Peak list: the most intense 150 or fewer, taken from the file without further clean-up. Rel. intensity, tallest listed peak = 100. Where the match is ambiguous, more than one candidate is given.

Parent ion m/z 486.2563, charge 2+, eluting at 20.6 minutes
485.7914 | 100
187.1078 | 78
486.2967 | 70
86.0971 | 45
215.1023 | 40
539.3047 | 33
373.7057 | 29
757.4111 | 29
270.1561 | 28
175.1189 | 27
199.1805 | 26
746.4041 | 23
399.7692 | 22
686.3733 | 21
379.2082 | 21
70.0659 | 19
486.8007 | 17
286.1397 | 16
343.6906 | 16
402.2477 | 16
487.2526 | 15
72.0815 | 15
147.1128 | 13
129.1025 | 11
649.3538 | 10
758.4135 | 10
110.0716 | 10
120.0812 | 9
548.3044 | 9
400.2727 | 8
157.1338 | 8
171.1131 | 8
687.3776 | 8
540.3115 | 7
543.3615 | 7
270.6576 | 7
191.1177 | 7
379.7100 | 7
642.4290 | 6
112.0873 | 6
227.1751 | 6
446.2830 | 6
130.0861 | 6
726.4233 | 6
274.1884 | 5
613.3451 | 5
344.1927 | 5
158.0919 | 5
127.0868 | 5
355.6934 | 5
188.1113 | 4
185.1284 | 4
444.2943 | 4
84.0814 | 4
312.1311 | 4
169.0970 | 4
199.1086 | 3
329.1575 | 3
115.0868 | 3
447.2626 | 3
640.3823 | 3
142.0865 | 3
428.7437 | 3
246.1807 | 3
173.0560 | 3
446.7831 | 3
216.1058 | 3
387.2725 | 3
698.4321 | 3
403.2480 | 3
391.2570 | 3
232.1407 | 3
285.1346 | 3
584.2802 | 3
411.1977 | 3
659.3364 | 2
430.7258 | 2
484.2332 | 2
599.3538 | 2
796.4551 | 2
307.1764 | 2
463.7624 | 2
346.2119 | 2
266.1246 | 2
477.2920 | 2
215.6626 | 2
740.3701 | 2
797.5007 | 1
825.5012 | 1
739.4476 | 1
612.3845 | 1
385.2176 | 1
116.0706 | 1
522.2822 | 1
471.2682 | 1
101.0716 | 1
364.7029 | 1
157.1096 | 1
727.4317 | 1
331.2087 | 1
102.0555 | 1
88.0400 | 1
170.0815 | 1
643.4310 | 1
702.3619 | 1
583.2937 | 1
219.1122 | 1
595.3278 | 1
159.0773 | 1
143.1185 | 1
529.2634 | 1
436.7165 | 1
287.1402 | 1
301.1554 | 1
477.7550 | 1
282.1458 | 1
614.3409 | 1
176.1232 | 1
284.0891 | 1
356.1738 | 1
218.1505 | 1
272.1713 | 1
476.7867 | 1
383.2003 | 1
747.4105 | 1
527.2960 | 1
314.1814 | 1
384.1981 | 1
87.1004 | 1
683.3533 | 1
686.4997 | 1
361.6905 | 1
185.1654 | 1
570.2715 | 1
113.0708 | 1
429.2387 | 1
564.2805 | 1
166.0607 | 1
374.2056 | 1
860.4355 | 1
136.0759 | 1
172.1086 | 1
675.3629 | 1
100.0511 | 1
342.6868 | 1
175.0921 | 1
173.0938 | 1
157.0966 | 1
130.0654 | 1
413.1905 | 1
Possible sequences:
1) DVAFHQVR, 99%
Modifications: none; Formula: C43H66N14O12; Matched intensity: 43%; Bond coverage: 7 of 7; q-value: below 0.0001; Protein: Non-homologous end joining protein Ku (ku, Q0RCZ8); Location: 28-35; Organism: Frankia alni
Ion assignments: 175.1189 y1, 274.1884 y2, 402.2477 y3, 539.3047 y4, 270.1561 y4^2, 686.3733 y5, 343.6906 y5^2, 757.4111 y6, 379.2082 y6^2, 428.7437 y7^2, 215.1023 b2, 286.1397 b3, 570.2715 b5, 157.1096 y1-H2O, 158.0919 y1-NH3, 385.2176 y3-NH3, 522.2822 y4-NH3, 88.0400 a1, 187.1078 a2, 143.1185 VA-CO internal, 171.1131 VA internal, 191.1177 AF-CO internal, 219.1122 AF internal, 266.1246 HQ internal, 285.1346 FH internal, 356.1738 AFH internal, 413.1905 FHQ internal, 484.2332 AFHQ internal, 72.0815 Imm-V, 101.0716 Imm-Q, 110.0716 Imm-H, 112.0873 Imm-R-NH3, 120.0812 Imm-F, 176.1232 y1 M+1, 188.1113 a2 M+1, 216.1058 b2 M+1, 270.6576 y4^2 M+1, 287.1402 b3 M+1, 344.1927 y5^2 M+1, 379.7100 y6^2 M+1, 403.2480 y3 M+1, 540.3115 y4 M+1, 687.3776 y5 M+1, 758.4135 y6 M+1
Probably co-isolated: GDRVVIVGR (2+), giving 173.0560 b2, 232.1407 y2, 329.1575 b3, 331.2087 y3, 444.2943 y4, 527.2960 b5, 543.3615 y5, 640.3823 b6, 642.4290 y6, 739.4476 b7

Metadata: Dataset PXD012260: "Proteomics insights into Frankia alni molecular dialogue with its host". Source organism: Frankia alni ACN14a. The digestion used trypsin. The mass spectrometer was Q Exactive.